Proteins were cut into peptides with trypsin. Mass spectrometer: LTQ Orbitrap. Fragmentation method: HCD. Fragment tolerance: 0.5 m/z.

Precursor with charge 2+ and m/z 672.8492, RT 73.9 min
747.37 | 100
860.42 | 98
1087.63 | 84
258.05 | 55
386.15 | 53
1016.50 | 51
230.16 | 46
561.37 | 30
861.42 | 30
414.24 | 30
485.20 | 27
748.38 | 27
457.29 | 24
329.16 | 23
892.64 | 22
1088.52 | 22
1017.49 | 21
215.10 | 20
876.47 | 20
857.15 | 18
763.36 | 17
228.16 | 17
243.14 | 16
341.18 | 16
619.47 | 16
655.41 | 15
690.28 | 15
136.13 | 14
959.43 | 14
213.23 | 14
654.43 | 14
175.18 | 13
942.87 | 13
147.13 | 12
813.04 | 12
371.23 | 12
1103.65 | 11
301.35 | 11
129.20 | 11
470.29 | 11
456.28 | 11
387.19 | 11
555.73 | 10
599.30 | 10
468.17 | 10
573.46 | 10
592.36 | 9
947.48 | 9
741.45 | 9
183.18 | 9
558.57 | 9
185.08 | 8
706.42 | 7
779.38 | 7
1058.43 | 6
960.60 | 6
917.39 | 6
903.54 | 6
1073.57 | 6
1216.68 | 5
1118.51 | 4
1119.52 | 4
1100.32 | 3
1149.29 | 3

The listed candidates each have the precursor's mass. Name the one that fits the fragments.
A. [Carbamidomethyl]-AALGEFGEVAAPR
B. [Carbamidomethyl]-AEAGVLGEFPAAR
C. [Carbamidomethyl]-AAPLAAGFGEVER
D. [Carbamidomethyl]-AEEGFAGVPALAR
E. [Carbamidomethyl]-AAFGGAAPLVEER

Answer: B ([Carbamidomethyl]-AEAGVLGEFPAAR).

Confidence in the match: 85%
Explained peaks:
ion	m/z
y7+	747.37
y8+	860.42
y11+	1087.63
b2+	258.05
b4+	386.15
y10+	1016.50
a2+	230.16
y5+	561.37
y8+ 13C	861.42
y4+	414.24
b5+	485.20
y7+ 13C	748.38
a5+	457.29
b3+	329.16
y11+ 13C	1088.52
y10+ 13C	1017.49
y2-H2O+	228.16
b7+	655.41
y6+	690.28
y9+	959.43
y1+	175.18
b1+	129.20
b4+ 13C	387.19
y9+ 13C	960.60
a9+	903.54
y12+	1216.68